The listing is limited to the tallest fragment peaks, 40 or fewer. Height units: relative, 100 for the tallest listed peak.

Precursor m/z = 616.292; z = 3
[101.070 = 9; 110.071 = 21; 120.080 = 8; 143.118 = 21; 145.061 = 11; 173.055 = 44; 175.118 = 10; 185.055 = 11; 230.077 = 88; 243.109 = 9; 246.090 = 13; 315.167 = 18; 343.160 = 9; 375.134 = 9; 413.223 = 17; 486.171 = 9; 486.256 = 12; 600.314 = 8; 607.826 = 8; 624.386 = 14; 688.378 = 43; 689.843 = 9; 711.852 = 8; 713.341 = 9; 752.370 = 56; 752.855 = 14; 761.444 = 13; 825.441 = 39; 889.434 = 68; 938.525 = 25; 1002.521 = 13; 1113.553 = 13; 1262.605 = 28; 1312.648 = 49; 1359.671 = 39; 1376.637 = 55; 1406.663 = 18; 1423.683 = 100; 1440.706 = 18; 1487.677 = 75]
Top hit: DGGLQNMELHGM[+15.9949]IM[+15.9949]LR [99%]
PTMs: oxidation on M12 and oxidation on M14
Formula: C75H127N23O25S3
Explained intensity: 65%
Precursor neutral mass: 1845.854 Da
Residues the ladder does not order: D1-G2, M7-E8, H10-L15
Peak identities: y1 = 175.12, y7 = 889.43, y8 = 1002.52, y10 = 1262.61, y11 = 1376.64, y12(2+) = 752.86, b2 = 173.06, b3 = 230.08, b4 = 343.16, y6-64 = 688.38, y7-64 = 825.44, y8-64 = 938.53, y9-18 = 1113.55, y11-64 = 1312.65, y12-64 = 1440.71, y12-17 = 1487.68, a2 = 145.06, a4 = 315.17, internal QN = 243.11, internal NM = 246.09, internal NME = 375.13, immonium Q = 101.07, immonium H = 110.07

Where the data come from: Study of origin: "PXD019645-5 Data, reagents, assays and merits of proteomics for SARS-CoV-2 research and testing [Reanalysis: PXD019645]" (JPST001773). Proteolytic enzyme: trypsin. Instrument used: Orbitrap Fusion Lumos.